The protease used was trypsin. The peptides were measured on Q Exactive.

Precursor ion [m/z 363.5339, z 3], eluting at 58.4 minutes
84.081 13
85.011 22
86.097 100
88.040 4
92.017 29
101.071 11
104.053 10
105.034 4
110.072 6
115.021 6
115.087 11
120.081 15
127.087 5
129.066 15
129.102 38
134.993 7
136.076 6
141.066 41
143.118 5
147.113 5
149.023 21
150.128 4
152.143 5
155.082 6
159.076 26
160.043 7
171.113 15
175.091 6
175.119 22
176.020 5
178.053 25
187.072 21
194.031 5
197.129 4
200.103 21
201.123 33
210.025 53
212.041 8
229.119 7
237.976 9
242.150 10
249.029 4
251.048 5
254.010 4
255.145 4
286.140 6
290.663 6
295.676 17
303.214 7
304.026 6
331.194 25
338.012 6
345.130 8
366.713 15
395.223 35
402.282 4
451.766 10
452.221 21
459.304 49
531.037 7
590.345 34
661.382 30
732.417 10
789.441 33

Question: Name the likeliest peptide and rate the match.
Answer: ADLGAAMGVKR
Match probability: 99%

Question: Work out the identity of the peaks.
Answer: 175.119 -> y(1)+ | 303.214 -> y(2)+ | 402.282 -> y(3)+ | 459.304 -> y(4)+ | 590.345 -> y(5)+ | 295.676 -> y(5)++ | 661.382 -> y(6)+ | 331.194 -> y(6)++ | 732.417 -> y(7)+ | 366.713 -> y(7)++ | 789.441 -> y(8)+ | 395.223 -> y(8)++ | 451.766 -> y(9)++ | 187.072 -> b(2)+ | 159.076 -> a(2)+ | 101.071 -> internal GA-CO | 129.066 -> internal GA | 143.118 -> internal LG-CO | 171.113 -> internal LG | 200.103 -> internal GAA | 201.123 -> internal DL-CO | 229.119 -> internal DL | 242.150 -> internal LGA | 286.140 -> internal DLG | 84.081 -> immonium K-NH3 | 86.097 -> immonium L/I | 88.040 -> immonium D | 104.053 -> immonium M

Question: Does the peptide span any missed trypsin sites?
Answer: The enzyme failed to cut after K10, giving a count of 1.